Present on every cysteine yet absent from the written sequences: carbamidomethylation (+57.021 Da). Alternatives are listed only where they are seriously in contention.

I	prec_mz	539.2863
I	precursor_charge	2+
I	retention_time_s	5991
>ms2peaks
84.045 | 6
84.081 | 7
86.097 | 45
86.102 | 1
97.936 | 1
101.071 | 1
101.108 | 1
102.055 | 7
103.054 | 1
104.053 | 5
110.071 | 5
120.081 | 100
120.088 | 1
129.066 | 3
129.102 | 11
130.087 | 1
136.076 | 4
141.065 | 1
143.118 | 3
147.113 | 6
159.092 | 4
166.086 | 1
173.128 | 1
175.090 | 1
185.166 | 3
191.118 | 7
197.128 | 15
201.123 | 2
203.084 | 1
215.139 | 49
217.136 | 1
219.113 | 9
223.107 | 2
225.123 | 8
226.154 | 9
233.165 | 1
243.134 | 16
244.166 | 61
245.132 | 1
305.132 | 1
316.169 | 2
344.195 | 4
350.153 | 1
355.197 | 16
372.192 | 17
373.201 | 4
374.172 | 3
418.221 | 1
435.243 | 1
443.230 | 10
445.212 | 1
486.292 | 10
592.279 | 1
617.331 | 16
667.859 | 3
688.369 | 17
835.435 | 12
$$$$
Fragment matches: imm E-H2O = 84.045; imm K-NH3 = 84.081; imm L/I = 86.097; imm K = 101.108; a1 = 102.055; imm M = 104.053; imm F = 120.081; y1-H2O = 129.102; y1-NH3 = 130.087; y1 = 147.113; internal AM-CO = 175.090; internal FA-CO = 191.118; internal AM = 203.084; a2 = 215.139; internal ML-CO = 217.136; internal FA = 219.113; b2-H2O = 225.123; y2-H2O = 226.154; b2 = 243.134; y2 = 244.166; internal ML = 245.132; internal AML = 316.169; internal FAM = 350.153; y3-H2O = 355.197; b3-H2O = 372.192; internal MLE = 374.172; y7++ = 418.221; b4-H2O = 443.230; internal AMLE = 445.212; y4 = 486.292; b5 = 592.279; y5 = 617.331; y6 = 688.369; y7 = 835.435
Best match: ELFAMLEPK
Est. probability: 99%
Other contenders: nothing close
Formula: C50H80N10O14S | Explained intensity: 88% | Precursor neutral mass: 1076.558 Da | Order not shown by the fragments: E1-L2, L6-E7

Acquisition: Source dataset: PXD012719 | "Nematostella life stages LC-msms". Derived from Nematostella vectensis. The proteins had been digested by trypsin. The fragmentation method was HCD, and the measurements were made on Q Exactive.